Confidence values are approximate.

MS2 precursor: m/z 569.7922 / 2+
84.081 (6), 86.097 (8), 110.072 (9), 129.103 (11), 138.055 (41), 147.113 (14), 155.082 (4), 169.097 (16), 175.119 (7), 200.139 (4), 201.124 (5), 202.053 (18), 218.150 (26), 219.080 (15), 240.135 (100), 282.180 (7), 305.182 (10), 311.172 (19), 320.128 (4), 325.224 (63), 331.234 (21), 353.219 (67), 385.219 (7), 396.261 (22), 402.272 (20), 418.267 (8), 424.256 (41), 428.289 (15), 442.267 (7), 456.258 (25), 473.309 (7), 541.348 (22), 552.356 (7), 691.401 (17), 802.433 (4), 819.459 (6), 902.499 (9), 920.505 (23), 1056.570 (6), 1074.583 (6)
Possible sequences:
- AM[Oxidation]TQSSVLSAK (confidence 99%)
Mods: oxidation on M2
Formula: C46H83N13O18S
Bond coverage: 7 of 10
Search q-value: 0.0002
From protein: Multifunctional cyclase-dehydratase-3-O-methyl transferase TcmN (tcmN1, A0ABY3YTA2)
Position in protein: 157-167
Organism: Streptomyces rimosus
Measured neutral mass: 1137.570 Da
Residues whose order the peaks leave open: A1-M2, S5-V7
Fragment matches: y2+ at 218.150 | y9+ at 920.505 | y7+ at 691.401 | b2+ at 219.080 | y1+ at 147.113 | y1-H2O+ at 129.103 | y3+ at 305.182 | y9-H2O+ at 902.499 | imm L/I at 86.097 | y4+ at 418.267 | y8+ at 819.459 | imm K-NH3 at 84.081 | y2-NH3+ at 201.124 | y8-NH3+ at 802.433 | b2-CH4SO+ at 155.082 | y2-H2O+ at 200.139 | b3+ at 320.128

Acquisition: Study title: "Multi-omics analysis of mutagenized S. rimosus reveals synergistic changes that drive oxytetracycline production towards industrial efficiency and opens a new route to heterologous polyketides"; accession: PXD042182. Species sampled: Streptomyces rimosus subsp. rimosus. Proteolysis: trypsin. Analysis was carried out on Q Exactive HF. Peaks come from MaxQuant's processed lists, in which most multiply charged fragments are given as 1+.